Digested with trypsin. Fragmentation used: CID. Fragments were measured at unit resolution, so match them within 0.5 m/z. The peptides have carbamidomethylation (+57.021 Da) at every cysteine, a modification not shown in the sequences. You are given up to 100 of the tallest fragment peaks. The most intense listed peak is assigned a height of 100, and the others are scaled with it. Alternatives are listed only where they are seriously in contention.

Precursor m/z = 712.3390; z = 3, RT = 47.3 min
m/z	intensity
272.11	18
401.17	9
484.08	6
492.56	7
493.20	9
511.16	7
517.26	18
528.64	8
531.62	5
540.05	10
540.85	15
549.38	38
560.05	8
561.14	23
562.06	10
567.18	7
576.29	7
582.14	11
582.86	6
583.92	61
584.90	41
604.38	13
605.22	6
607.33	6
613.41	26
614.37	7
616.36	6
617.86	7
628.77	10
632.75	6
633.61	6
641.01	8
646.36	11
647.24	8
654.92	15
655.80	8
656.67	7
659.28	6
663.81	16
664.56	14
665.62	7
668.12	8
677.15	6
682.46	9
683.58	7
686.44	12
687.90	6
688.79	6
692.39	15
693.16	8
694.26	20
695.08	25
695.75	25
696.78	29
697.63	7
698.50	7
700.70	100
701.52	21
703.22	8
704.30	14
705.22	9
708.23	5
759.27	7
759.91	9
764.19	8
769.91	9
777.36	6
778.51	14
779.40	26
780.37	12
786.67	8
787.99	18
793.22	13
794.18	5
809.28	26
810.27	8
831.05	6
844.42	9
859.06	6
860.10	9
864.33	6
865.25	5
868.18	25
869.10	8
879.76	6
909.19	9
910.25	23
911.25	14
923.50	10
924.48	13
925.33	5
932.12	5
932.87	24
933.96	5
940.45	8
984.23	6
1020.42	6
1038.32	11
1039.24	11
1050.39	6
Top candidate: HTPGTFTNQLQTTFCEPR
How sure: near certain, 99%
PTMs: only the fixed ones
Theoretical neutral mass: 2133.9902 Da
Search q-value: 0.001
Neutral mass: 2133.995 Da
Order not fixed by the main ion series: H1-Q9, P17-R18
Ions assigned: 272.11 [y_2]; 401.17 [y_3]; 549.38 [b_10++]; 561.14 [y_4]; 562.06 [y_4 iso1]; 576.29 [y_9++]; 613.41 [b_11++]; 663.81 [b_12++]; 708.23 [y_5]; 787.99 [b_14++]; 809.28 [y_6]; 810.27 [y_6 iso1]; 910.25 [y_7]; 911.25 [y_7 iso1]; 984.23 [b_9]; 1020.42 [y_8-H2O]; 1038.32 [y_8]